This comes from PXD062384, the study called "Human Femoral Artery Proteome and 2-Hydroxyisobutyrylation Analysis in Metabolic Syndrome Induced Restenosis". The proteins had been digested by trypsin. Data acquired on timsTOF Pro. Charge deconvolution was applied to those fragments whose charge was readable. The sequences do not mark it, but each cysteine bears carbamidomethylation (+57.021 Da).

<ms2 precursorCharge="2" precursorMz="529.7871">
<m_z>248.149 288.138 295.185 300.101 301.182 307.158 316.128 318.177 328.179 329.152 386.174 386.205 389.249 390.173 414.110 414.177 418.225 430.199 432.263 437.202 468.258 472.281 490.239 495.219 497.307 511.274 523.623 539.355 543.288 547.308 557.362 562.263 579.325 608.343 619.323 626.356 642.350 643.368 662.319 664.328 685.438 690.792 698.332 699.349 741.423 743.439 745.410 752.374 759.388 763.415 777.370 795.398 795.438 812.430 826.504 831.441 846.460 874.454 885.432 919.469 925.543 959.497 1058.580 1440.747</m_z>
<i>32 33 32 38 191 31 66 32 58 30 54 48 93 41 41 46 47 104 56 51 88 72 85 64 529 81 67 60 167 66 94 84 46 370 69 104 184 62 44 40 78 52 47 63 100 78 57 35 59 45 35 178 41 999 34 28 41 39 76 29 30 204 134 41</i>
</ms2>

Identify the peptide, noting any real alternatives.
VFWEPVPGK
Probability: 99%
Next best: none in contention

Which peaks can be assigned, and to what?
  301.182 y3
  316.128 int. WE
  497.307 y5
  562.263 b4
  608.343 y6-H2O
  626.356 y6
  795.398 y7-NH3
  812.430 y7
  959.497 y8

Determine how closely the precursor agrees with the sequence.
Using the theoretical m/z of 529.7871, one obtains an error of 0.0 ppm.

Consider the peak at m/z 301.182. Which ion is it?
The annotation at m/z 301.182 is y3, which stands for the last 3 residues (PGK), charge 1+.

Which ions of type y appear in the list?
y3, y5, y6, y7 and y8.

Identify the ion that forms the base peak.
Ion: y7. m/z: 812.430. Corresponds to the last 7 residues (WEPVPGK), charge 1+.